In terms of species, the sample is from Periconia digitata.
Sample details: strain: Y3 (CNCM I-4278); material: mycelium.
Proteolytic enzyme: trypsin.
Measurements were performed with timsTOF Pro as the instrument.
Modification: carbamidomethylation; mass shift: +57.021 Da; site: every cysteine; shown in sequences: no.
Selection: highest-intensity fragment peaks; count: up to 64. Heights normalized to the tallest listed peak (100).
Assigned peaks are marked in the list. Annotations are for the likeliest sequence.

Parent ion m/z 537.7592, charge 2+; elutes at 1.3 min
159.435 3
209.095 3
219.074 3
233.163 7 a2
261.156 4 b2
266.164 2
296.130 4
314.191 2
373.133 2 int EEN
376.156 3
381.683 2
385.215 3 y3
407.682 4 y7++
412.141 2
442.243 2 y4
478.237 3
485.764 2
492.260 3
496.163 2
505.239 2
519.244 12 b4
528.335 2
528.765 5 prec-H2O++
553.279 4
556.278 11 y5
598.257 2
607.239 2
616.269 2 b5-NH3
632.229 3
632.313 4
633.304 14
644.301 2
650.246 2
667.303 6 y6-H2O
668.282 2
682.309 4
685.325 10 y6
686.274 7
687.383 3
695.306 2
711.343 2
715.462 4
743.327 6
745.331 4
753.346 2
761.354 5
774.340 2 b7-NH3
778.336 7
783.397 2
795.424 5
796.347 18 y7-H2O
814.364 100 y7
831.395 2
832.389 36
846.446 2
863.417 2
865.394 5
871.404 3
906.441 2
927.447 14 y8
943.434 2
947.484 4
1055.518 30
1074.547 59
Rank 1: FIEENGTHK, 99%
Mass error: -9.6 ppm | Matched intensity: 43% | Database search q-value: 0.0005 | Protein match: Protein disulfide-isomerase (PDIGIT_LOCUS11602, A0A9W4UND8) | Organism: Periconia digitata